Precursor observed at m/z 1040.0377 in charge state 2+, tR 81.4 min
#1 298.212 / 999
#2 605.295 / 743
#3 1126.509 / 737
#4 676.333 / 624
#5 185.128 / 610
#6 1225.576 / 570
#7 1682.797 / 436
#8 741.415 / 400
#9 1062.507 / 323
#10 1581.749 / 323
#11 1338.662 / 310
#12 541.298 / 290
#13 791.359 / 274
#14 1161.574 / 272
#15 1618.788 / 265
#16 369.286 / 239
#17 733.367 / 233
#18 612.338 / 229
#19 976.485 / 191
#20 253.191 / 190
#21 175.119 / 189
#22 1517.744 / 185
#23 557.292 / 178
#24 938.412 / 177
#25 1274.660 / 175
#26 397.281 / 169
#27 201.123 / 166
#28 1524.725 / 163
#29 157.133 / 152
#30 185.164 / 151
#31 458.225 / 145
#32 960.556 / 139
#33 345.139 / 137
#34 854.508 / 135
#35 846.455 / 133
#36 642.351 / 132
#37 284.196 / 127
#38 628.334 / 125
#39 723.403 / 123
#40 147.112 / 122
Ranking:
1. LALVTGGEIVSTFDAPDM[Oxidation]VK	almost certain, 99%
Molecular formula: C92H151N21O31S; Theoretical neutral mass: 2078.0606 Da; Taxon: Nasonia vitripennis; Observed mass: 2078.061 Da; Residues the ladder does not order: L1-A2, G7-E8, S11-F13, P16-V19
Explained peaks: y1 147.11; a2 157.13; b2 185.13; internal VT 201.12; internal ALV 284.20; b3 298.21; internal TGGE 345.14; a4 369.29; b4 397.28; y5-CH4SO 541.30; y5 605.30; y6-CH4SO 612.34; y6 676.33; b8-H2O 723.40; b8 741.42; y7 791.36; y10-CH4SO 1062.51; y10 1126.51; y11-CH4SO 1161.57; y11 1225.58; y12-CH4SO 1274.66; y12 1338.66; y15-CH4SO 1517.74; y14 1524.73; y15 1581.75; y16-CH4SO 1618.79; y16 1682.80

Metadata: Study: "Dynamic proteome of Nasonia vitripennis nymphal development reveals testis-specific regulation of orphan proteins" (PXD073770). Source organism: Nasonia vitripennis. The proteins were cleaved with trypsin. The measurements were made on Q Exactive HF.